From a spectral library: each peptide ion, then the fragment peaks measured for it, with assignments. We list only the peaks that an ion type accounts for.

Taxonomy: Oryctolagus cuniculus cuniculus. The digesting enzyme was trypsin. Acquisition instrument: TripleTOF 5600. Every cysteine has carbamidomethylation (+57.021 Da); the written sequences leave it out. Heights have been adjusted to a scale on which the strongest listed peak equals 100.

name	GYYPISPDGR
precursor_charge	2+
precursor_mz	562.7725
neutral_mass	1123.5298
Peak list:
136.0770/63 <imm. Y>
175.1199/25 <y(1)>
232.1399/37 <y(2)>
395.2306/11 <internal PISP>
427.1940/10 <y(4)-NH3>
444.2148/15 <y(4)>
510.2573/14 <internal PISPD>
514.2271/10 <y(5)-NH3>
531.2539/52 <y(5)>
537.2667/10 <internal YYPI>
644.3329/28 <y(6)>
741.3886/100 <y(7)>
904.4474/12 <y(8)>
Estimated confidence: 99%

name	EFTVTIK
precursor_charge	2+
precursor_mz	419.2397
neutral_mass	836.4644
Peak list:
120.0808/64 <imm. F>
129.1024/34 <y(1)-H2O>
130.0868/25 <y(1)-NH3>
147.1121/38 <y(1)>
173.1286/34 <internal TV-CO>
187.1431/37 <internal TI-CO>
201.1232/39 <internal TV>
215.1398/10 <internal TI>
249.1221/36 <a(2)>
259.1055/13 <b(2)-H2O>
260.1964/33 <y(2)>
284.1610/30 <internal TVT-H2O>
302.1731/27 <internal TVT>
360.1580/22 <b(3)-H2O>
361.2454/100 <y(3)>
460.3137/42 <y(4)>
561.3631/79 <y(5)>
Estimated confidence: 99%

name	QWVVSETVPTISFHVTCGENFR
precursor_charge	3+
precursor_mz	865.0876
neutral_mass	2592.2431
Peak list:
110.0718/31 <imm. H>
120.0808/17 <imm. F>
199.1077/21 <internal PT>
201.1227/15 <internal TV>
217.0826/23 <internal SE>
287.1513/57 <a(2)>
297.1382/49 <b(2)-H2O>
298.1224/29 <b(2)-NH3>
315.1455/28 <b(2)>
372.1649/33 <internal SFH>
396.2037/29 <b(3)-H2O>
397.1893/41 <b(3)-NH3>
414.2184/26 <b(3)>
436.2270/16 <y(3)>
495.2715/15 <b(4)-H2O>
622.2984/15 <y(5)>
782.3206/25 <y(6)>
883.3768/100 <y(7)>
982.4360/62 <y(8)>
1119.4935/58 <y(9)>
1266.5731/28 <y(10)>
1353.5908/65 <y(11)>
1664.7950/17 <y(14)>
Estimated confidence: 99%

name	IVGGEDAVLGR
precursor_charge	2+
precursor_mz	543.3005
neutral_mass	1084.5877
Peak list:
158.0907/3 <y(1)-NH3>
175.1183/3 <y(1)>
185.1669/19 <a(2)>
213.1608/4 <b(2)>
232.1404/3 <y(2)>
244.0916/5 <internal GGE>
328.1990/2 <y(3)-NH3>
345.2265/4 <y(3)>
427.2715/2 <y(4)-NH3>
444.2889/4 <y(4)>
515.3333/23 <y(5)>
630.3560/11 <y(6)>
741.3911/2 <b(8)>
759.4022/3 <y(7)>
816.4270/9 <y(8)>
855.4349/2 <y(9)-H2O>
873.4372/100 <y(9)>
972.5208/11 <y(10)>
Estimated confidence: 99%